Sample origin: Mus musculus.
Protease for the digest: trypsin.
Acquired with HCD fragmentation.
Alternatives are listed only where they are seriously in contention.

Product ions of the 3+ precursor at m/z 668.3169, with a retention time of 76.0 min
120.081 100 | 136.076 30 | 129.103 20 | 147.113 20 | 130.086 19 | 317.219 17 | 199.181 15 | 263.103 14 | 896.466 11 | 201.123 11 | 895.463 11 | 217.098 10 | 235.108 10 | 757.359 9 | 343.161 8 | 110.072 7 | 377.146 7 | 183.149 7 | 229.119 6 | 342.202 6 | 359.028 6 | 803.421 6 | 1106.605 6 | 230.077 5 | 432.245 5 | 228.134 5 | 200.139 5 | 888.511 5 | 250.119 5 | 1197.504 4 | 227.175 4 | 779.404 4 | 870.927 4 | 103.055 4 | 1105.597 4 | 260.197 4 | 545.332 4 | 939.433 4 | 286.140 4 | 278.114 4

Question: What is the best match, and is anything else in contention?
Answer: FDNLYC[Carbamidomethyl]C[Carbamidomethyl]RESILDGLK (confident)

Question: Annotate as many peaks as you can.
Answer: y1 = 147.113, y2 = 260.197, y3 = 317.219, y4 = 432.245, y5 = 545.332, y12++ = 757.359, y14++ = 870.927, b2 = 263.103, b3 = 377.146, y1-H2O = 129.103, y1-NH3 = 130.086, a2 = 235.108, int(IL-CO) = 199.181, int(NL-CO) = 200.139, int(SI) = 201.123, int(IL) = 227.175, int(NL) = 228.134, int(LD) = 229.119, int(DN) = 230.077, int(LDG) = 286.140, int(ILD) = 342.202, int(DNL) = 343.161, immonium F = 120.081, immonium Y = 136.076